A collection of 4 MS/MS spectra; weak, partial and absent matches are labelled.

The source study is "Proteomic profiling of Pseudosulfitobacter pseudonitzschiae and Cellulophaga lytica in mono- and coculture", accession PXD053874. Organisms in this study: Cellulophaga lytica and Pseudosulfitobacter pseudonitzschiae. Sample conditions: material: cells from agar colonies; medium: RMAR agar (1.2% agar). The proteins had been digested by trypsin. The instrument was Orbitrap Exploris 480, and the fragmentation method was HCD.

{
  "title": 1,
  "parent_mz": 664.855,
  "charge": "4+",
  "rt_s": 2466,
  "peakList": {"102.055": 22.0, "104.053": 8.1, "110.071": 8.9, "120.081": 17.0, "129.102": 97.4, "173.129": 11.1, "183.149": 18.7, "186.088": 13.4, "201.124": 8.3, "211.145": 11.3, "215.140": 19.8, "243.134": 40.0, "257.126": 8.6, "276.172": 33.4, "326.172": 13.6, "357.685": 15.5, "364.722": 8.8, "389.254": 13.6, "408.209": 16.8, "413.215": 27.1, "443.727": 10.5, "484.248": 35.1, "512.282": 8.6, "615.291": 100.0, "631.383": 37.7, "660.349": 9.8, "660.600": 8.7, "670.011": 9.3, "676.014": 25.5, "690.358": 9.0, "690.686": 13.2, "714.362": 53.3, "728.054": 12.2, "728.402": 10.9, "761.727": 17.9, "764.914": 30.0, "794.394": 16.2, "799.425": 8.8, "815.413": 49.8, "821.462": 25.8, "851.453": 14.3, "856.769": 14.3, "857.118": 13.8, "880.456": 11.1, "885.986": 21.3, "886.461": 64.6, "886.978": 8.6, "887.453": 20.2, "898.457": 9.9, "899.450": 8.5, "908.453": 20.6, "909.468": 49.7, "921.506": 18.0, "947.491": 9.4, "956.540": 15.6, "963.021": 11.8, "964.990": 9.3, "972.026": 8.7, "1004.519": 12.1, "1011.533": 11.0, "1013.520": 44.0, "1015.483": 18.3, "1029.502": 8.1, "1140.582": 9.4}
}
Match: FKLELPLDLSKDEIEATVMAHEK, 0.99
Molecular formula: C119H194N28O38S
Cleavages seen: 15 of 22
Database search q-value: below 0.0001
Protein: Leucine--tRNA ligase (leuS, F0RDI9)
Protein's organism: Cellulophaga lytica
Order not shown by the fragments: F1-K2, E4-L5, S10-E13, H21-K23
Fragment annotation: 102.055 -> imm. E, 104.053 -> imm. M, 110.071 -> imm. H, 120.081 -> imm. F, 129.102 -> y1-H2O+, 173.129 -> int LS-CO, 183.149 -> int LP-CO, 201.124 -> int LS, 211.145 -> int LP, 215.140 -> int LE-CO, 243.134 -> int LE, 276.172 -> b2+, 326.172 -> int PLD, 357.685 -> y6++, 364.722 -> b6++, 389.254 -> b3+, 408.209 -> y7++, 413.215 -> y3+, 443.727 -> y8++, 484.248 -> y4+, 615.291 -> y5+, 631.383 -> b5+, 660.349 -> precursor-H2O++++, 660.600 -> precursor-NH3++++, 676.014 -> y18+++, 714.362 -> y6+, 764.914 -> b13++, 794.394 -> y14++, 815.413 -> y7+, 821.462 -> b14++, 885.986 -> b15++, 886.461 -> y8+, 899.450 -> y16-H2O++, 908.453 -> y16++, 921.506 -> b16++, 956.540 -> b8+, 963.021 -> b17-H2O++, 964.990 -> y17++, 972.026 -> b17++, 1004.519 -> y18-H2O++, 1013.520 -> y18++, 1015.483 -> y9+

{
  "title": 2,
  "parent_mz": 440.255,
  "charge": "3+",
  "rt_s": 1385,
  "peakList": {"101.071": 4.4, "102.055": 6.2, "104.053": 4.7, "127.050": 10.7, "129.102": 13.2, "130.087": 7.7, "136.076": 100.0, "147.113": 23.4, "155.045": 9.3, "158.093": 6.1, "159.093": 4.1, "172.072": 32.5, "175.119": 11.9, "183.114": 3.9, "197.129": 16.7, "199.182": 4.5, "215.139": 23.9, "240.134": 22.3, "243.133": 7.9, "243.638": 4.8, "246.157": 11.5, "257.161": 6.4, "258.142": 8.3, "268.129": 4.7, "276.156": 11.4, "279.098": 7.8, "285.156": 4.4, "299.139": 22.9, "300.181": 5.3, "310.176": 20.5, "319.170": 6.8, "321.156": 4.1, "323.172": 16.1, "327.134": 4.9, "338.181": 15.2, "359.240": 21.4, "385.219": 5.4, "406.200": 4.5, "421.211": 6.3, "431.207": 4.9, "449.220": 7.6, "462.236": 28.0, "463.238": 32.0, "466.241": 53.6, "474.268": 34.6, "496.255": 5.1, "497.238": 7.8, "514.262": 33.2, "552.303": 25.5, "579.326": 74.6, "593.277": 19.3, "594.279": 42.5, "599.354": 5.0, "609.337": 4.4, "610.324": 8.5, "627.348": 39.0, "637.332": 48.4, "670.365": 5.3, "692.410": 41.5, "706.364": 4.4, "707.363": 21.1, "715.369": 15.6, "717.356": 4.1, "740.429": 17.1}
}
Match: KQQEILLQYR, 0.99
Molecular formula: C59H99N17O17
Cleavages seen: 8 of 9
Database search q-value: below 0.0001
Protein: Leucine--tRNA ligase (leuS, F0RDI9)
Protein's organism: Cellulophaga lytica
Order not shown by the fragments: K1-Q2
Fragment annotation: 101.071 -> imm. Q, 102.055 -> imm. E, 136.076 -> imm. Y, 158.093 -> y1-NH3+, 175.119 -> y1+, 215.139 -> int EI-CO, 240.134 -> b2-NH3+, 243.133 -> int EI, 257.161 -> b2+, 321.156 -> y2-NH3+, 338.181 -> y2+, 385.219 -> b3+, 466.241 -> y3+, 496.255 -> b4-H2O+, 497.238 -> b4-NH3+, 514.262 -> b4+, 579.326 -> y4+, 599.354 -> a5+, 609.337 -> b5-H2O+, 610.324 -> b5-NH3+, 627.348 -> b5+, 692.410 -> y5+, 740.429 -> b6+

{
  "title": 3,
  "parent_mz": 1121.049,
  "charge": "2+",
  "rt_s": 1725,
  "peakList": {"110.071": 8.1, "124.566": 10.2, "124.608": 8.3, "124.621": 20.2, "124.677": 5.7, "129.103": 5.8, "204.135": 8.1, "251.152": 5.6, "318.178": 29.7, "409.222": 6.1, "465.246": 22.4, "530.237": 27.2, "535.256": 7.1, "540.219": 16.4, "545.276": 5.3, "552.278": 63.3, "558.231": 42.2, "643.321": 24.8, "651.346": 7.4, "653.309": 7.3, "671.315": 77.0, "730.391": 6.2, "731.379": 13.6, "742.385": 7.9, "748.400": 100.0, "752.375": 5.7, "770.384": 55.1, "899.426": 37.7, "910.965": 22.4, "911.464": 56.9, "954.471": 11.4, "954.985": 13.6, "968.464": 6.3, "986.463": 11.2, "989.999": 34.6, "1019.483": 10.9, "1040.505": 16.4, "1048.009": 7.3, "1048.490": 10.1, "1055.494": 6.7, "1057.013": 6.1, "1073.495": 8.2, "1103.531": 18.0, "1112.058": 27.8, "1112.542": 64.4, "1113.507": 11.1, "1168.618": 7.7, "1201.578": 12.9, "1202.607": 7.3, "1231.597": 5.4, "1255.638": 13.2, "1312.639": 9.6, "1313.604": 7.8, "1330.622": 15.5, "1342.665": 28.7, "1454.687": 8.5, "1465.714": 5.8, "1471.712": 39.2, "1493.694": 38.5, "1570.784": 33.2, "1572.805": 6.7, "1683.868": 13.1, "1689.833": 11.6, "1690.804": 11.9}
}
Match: FDASHLVESSKEYPVSFNGK, 0.99
Molecular formula: C101H149N25O33
Cleavages seen: 17 of 19
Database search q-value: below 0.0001
Protein: Leucine--tRNA ligase (leuS, F0RDI9)
Protein's organism: Cellulophaga lytica
Order not shown by the fragments: F1-D2, G19-K20
Fragment annotation: 110.071 -> imm. H, 129.103 -> y1-H2O+, 204.135 -> y2+, 251.152 -> int HL, 318.178 -> y3+, 409.222 -> int ASHL, 465.246 -> y4+, 530.237 -> a5+, 535.256 -> y5-NH3+, 540.219 -> b5-H2O+, 545.276 -> int PVSFN, 552.278 -> y5+, 558.231 -> b5+, 643.321 -> a6+, 651.346 -> y6+, 653.309 -> b6-H2O+, 671.315 -> b6+, 730.391 -> y7-H2O+, 731.379 -> y7-NH3+, 742.385 -> a7+, 748.400 -> y7+, 752.375 -> b7-H2O+, 770.384 -> b7+, 899.426 -> b8+, 910.965 -> y16++, 911.464 -> y8+, 954.471 -> y17++, 986.463 -> b9+, 989.999 -> y18++, 1019.483 -> b18++, 1040.505 -> y9+, 1073.495 -> b10+, 1112.542 -> precursor-NH3++, 1201.578 -> b11+, 1255.638 -> y11+, 1313.604 -> b12-NH3+, 1330.622 -> b12+, 1342.665 -> y12+, 1454.687 -> y13-NH3+, 1471.712 -> y13+, 1493.694 -> b13+, 1570.784 -> y14+, 1683.868 -> y15+

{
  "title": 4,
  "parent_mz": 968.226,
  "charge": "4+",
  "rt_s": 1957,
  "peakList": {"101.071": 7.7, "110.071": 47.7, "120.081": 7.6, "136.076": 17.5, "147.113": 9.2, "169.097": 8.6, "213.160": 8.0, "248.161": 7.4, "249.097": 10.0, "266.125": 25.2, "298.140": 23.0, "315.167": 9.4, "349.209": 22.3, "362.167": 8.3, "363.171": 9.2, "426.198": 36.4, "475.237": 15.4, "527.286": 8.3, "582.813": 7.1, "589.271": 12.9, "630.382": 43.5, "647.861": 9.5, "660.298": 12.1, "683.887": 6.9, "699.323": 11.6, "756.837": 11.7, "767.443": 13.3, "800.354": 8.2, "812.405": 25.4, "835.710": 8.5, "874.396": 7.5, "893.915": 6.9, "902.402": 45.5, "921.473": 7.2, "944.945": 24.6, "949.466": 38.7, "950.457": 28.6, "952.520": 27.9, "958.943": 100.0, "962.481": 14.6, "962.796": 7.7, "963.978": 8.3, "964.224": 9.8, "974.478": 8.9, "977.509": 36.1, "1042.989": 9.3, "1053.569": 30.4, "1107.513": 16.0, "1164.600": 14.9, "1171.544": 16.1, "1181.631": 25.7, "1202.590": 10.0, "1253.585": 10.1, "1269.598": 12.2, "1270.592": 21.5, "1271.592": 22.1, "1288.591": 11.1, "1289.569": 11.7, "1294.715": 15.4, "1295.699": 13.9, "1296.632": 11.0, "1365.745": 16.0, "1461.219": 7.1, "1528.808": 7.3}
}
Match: HQGFNVLH(ox)PMGYDSFGLPAEQYAIQTGQHPAITTK, 0.65; H(ox)QGFNVLHPMGYDSFGLPAEQYAIQTGQHPAITTK, 0.25; HQGFNVLHPM(ox)GYDSFGLPAEQYAIQTGQHPAITTK, 0.05
Too few site-determining ions to place the modification firmly.
Protein: Leucine--tRNA ligase (leuS, F0RDI9)
Protein's organism: Cellulophaga lytica
Fragment annotation for the first candidate: 101.071 -> imm. Q, 110.071 -> imm. H, 120.081 -> imm. F, 136.076 -> imm. Y, 147.113 -> y1+, 169.097 -> int PA, 213.160 -> int VL, 248.161 -> y2+, 249.097 -> b2-NH3+, 266.125 -> b2+, 298.140 -> int PAE, 349.209 -> y3+, 426.198 -> int PAEQ, 475.237 -> b8++, 527.286 -> y10++, 630.382 -> y6+, 647.861 -> y12++, 660.298 -> int PAEQYA, 699.323 -> b12++, 756.837 -> b13++, 767.443 -> y7+, 800.354 -> b14++, 835.710 -> b22+++, 902.402 -> b16++, 921.473 -> a8+, 949.466 -> b8+, 952.520 -> y9+, 958.943 -> b17++, 963.978 -> precursor-NH3++++, 964.224 -> precursor-NH3++++ isotope, 974.478 -> y27+++, 977.509 -> y18++, 1042.989 -> b19++, 1053.569 -> y10+, 1107.513 -> b20++, 1164.600 -> y11-NH3+, 1171.544 -> b21++, 1181.631 -> y11+, 1288.591 -> b23++, 1294.715 -> y12+, 1365.745 -> y13+, 1461.219 -> y27++, 1528.808 -> y14+